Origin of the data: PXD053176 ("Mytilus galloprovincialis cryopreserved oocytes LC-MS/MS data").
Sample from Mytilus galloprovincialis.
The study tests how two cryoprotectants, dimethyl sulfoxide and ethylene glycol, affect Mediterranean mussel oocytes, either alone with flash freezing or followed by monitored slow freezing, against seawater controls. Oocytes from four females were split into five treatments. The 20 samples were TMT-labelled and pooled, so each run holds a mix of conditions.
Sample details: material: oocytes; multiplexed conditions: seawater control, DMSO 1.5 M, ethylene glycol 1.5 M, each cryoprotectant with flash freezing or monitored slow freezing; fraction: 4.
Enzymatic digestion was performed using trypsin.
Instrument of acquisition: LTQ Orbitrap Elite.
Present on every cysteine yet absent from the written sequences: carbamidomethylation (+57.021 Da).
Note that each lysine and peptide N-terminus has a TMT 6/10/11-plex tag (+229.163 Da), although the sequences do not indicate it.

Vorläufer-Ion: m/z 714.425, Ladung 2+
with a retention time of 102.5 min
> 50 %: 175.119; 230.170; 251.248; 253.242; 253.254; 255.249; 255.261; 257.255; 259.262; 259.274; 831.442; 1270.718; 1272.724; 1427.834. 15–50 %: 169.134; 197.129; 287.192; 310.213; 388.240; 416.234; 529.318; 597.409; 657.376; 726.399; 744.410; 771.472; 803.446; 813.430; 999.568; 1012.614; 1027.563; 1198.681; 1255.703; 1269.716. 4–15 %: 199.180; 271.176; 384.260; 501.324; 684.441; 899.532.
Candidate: GELQSSPVLIR (confidence 0.99)
Mods: only the fixed ones; Monoisotopic mass: 1426.8347 Da; Share of listed intensity explained: 46%; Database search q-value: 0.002; Neutral mass: 1426.835 Da; Order taken from the database: P7-V8
Annotated peaks:
| m/z | ion |
|---|---|
| 175.12 | y1 |
| 230.17 | tag ion |
| 271.18 | y2-17 |
| 287.19 | b1 |
| 310.21 | internal PVL |
| 384.26 | y3-17 |
| 388.24 | a2 |
| 416.23 | b2 |
| 501.32 | a3 |
| 529.32 | b3 |
| 597.41 | y5 |
| 657.38 | b4 |
| 684.44 | y6 |
| 726.40 | b5-18 |
| 744.41 | b5 |
| 771.47 | y7 |
| 803.45 | a6 |
| 813.43 | b6-18 |
| 831.44 | b6 |
| 899.53 | y8 |
| 999.57 | a8 |
| 1012.61 | y9 |
| 1027.56 | b8 |
| 1427.83 | precursor |